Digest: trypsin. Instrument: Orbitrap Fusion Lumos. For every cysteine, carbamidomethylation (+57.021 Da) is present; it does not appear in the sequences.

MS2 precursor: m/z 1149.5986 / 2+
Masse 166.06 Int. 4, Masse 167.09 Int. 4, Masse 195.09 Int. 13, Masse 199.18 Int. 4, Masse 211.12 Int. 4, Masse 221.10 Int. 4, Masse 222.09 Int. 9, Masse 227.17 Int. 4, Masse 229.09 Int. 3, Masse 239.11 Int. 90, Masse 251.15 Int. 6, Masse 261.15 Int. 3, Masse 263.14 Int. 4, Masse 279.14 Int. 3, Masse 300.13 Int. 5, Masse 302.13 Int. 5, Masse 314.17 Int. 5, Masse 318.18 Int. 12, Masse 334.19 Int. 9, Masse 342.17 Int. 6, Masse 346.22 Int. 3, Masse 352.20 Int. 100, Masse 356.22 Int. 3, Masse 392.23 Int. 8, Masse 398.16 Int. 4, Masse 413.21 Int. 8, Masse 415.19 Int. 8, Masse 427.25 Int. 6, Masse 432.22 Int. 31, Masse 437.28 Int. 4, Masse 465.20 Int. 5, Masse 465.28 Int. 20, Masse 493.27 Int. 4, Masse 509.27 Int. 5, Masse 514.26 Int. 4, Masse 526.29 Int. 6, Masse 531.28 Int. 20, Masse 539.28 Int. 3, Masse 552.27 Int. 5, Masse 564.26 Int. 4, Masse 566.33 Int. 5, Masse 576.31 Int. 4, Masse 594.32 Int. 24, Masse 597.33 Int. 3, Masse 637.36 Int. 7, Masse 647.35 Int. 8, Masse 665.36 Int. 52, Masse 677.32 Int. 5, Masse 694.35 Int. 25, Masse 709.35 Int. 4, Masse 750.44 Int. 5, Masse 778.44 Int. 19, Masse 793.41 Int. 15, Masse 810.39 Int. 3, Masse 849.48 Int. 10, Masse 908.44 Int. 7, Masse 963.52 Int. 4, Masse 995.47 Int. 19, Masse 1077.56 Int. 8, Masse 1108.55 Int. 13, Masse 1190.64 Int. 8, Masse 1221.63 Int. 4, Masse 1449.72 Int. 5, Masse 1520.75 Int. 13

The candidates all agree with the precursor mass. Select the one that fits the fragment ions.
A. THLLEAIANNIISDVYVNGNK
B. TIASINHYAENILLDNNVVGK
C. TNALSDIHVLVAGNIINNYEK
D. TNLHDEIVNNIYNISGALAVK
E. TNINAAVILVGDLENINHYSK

Candidate A. Per candidate, the matched b and y ions number 23 for A, 1 for B, 0 for C, 0 for D and 1 for E.

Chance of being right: 0.99
Fragment assignments:
261.15	y2
318.18	y3
432.22	y4
531.28	y5
694.35	y6
793.41	y7
908.44	y8
995.47	y9
1108.55	y10
1221.63	y11
1449.72	y13
1520.75	y14
239.11	b2
352.20	b3
465.28	b4
594.32	b5
665.36	b6
778.44	b7
849.48	b8
963.52	b9
1077.56	b10
539.28	b10++
1190.64	b11
415.19	y4-NH3
514.26	y5-NH3
677.32	y6-NH3
221.10	b2-H2O
334.19	b3-H2O
576.31	b5-H2O
647.35	b6-H2O
211.12	a2
437.28	a4
566.33	a5
637.36	a6
750.44	a7
199.18	int(LL-CO)
227.17	int(LL)
229.09	int(NN)
251.15	int(HL)
263.14	int(VY)
300.13	int(ANN)
302.13	int(SDV)
314.17	int(LEA)
342.17	int(NNI)
356.22	int(LLE)
413.21	int(IANN)
427.25	int(LLEA)
465.20	int(SDVY)
493.27	int(HLLE)